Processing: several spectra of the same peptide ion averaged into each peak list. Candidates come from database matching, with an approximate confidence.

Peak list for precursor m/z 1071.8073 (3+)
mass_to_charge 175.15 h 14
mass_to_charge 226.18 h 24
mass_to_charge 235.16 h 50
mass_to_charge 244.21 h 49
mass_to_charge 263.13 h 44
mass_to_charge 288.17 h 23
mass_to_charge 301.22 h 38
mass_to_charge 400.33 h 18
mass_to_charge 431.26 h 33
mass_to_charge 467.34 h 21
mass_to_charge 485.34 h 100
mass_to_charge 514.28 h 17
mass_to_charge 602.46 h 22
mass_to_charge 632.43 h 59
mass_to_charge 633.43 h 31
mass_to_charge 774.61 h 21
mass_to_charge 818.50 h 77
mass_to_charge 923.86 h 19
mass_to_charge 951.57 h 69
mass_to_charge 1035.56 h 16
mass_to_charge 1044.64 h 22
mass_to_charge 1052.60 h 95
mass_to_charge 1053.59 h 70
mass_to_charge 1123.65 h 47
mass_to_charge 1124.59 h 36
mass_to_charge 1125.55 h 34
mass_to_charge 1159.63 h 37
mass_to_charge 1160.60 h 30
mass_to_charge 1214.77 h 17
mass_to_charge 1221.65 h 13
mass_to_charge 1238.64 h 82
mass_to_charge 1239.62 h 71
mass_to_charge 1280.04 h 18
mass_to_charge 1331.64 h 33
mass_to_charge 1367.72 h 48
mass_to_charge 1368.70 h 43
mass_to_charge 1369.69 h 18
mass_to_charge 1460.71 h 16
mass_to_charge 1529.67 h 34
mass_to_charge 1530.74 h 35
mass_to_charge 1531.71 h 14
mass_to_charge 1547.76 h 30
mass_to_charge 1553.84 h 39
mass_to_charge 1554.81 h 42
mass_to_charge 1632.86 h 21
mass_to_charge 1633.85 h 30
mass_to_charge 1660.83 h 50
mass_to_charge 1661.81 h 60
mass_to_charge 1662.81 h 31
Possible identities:
* DFAAWARPEDGDESIWEDATDGFFSPGPK: 99%
Mods: none; Theoretical neutral mass: 3212.3999 Da
Explained peaks: 226.18 = y2-H2O; 235.16 = a2; 244.21 = y2; 263.13 = b2; 301.22 = y3; 467.34 = y5-H2O; 485.34 = y5; 632.43 = y6; 633.43 = y6 M+1; 774.61 = b14^2+; 818.50 = b7; 923.86 = b16^2+; 951.57 = y9; 1035.56 = y10-NH3; 1044.64 = b9; 1052.60 = y10; 1053.59 = y10 M+1; 1123.65 = y11; 1124.59 = y11 M+1; 1159.63 = b10; 1160.60 = b10 M+1; 1221.65 = y12-NH3; 1238.64 = y12; 1239.62 = y12 M+1; 1331.64 = b12; 1367.72 = y13; 1368.70 = y13 M+1; 1460.71 = b13; 1547.76 = b14; 1553.84 = y14; 1554.81 = y14 M+1; 1632.86 = a15; 1660.83 = b15; 1661.81 = b15 M+1

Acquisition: Organism: Zea mays. Fragmentation = HCD. Fragment masses are of low resolution, good to about 0.5 m/z.